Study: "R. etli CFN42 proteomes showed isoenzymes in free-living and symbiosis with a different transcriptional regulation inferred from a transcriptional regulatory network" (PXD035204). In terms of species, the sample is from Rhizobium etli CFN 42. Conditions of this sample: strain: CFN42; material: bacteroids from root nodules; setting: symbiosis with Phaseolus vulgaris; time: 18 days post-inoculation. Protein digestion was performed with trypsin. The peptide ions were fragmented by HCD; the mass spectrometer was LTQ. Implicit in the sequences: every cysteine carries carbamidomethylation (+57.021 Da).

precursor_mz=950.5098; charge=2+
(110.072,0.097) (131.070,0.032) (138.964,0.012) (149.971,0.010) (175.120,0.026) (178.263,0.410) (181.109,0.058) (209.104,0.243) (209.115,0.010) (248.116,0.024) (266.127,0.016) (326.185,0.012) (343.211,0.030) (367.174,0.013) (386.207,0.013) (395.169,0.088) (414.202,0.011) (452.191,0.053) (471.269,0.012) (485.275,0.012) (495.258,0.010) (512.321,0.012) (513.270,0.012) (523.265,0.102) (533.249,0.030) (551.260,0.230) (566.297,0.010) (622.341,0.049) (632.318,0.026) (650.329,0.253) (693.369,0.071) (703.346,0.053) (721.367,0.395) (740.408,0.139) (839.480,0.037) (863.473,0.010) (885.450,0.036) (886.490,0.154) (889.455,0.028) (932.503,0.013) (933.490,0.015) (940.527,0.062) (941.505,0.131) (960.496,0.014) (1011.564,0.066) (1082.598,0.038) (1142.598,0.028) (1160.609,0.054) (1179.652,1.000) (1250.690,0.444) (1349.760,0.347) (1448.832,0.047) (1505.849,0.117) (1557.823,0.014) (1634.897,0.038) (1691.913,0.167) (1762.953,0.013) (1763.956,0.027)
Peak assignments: {"y1": 175.120, "y3": 343.211, "y5": 471.269, "y8": 740.408, "y9": 839.480, "y10": 940.527, "y11": 1011.564, "y12": 1082.598, "y13": 1179.652, "y14": 1250.690, "y15": 1349.760, "y16": 1448.832, "y17": 1505.849, "y18": 1634.897, "y19": 1691.913, "y20": 1762.953, "b2": 209.104, "b3": 266.127, "b4": 395.169, "b5": 452.191, "b6": 551.260, "b7": 650.329, "b8": 721.367, "b10": 889.455, "b11": 960.496, "b13": 1160.609, "b18": 1557.823, "y3-NH3": 326.185, "b3-H2O": 248.116, "b6-H2O": 533.249, "b7-H2O": 632.318, "b13-H2O": 1142.598, "a2": 181.109, "a4": 367.174, "a6": 523.265, "a8": 693.369, "a11": 932.503, "p-H2O++": 941.505, "internal-PATGAP": 495.258, "immonium H": 110.072, "y20 13C": 1763.956}
Candidates:
1. HAGEGVVAPAATVPATGAPAR 0.99
Mods: none
Calculated mass: 1898.9963 Da
Precursor error: +4.6 ppm
Intensity explained: 84%
Cleavages seen: 16 of 20
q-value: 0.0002
Protein's organism: Rhizobium etli
Observed mass: 1899.005 Da